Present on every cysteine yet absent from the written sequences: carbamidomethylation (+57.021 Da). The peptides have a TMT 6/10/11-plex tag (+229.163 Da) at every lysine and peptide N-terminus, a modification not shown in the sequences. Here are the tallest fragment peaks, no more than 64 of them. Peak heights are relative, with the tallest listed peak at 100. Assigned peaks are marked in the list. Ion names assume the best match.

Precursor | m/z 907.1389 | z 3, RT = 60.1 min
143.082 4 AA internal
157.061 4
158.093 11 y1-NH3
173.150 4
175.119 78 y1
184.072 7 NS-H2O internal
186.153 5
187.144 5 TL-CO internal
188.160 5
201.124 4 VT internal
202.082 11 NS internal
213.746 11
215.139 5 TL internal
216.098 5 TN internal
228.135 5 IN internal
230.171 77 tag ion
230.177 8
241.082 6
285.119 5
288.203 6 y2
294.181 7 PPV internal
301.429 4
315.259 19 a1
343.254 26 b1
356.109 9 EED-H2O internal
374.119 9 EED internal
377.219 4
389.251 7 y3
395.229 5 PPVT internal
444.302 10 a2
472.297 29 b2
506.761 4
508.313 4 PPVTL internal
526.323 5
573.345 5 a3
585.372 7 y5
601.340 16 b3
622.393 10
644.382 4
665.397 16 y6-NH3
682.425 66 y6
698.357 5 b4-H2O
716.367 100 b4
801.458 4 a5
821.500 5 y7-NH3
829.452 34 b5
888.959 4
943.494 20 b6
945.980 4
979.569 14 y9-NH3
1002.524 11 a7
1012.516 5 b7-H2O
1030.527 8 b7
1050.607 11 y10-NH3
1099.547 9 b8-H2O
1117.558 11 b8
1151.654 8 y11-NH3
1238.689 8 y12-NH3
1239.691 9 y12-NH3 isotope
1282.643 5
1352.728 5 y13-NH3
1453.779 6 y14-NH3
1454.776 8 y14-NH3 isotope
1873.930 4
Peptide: LEEDINSSMTNSTAASRPPVTLR picked at isotope +1, fairly high, 85%
Monoisotopic mass: 2717.3857 Da
Intensity explained: 88%
Protein match: Poly(rC)-binding protein 1 (Pcbp1, P60335)
Location: 79-101
Species: Mus musculus
Observed mass: 2718.395 Da (M+1 peak)
Order not fixed by the main ion series: M9-R17, P19-V20

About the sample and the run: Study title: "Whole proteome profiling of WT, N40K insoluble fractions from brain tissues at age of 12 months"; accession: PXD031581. The sample was taken from Mus musculus. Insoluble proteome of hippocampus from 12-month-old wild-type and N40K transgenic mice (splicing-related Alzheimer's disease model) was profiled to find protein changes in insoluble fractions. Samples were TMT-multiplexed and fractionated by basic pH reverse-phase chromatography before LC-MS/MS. The sample: run type: fraction series; material: hippocampus; time: 12 months of age; extract: RIPA-insoluble fraction (8 M urea, 2% SDS); tmt mix: wild type and N40K transgenic; fraction: 34. Cleavage enzyme: trypsin. Spectra from Q Exactive HF, fragmentation method HCD.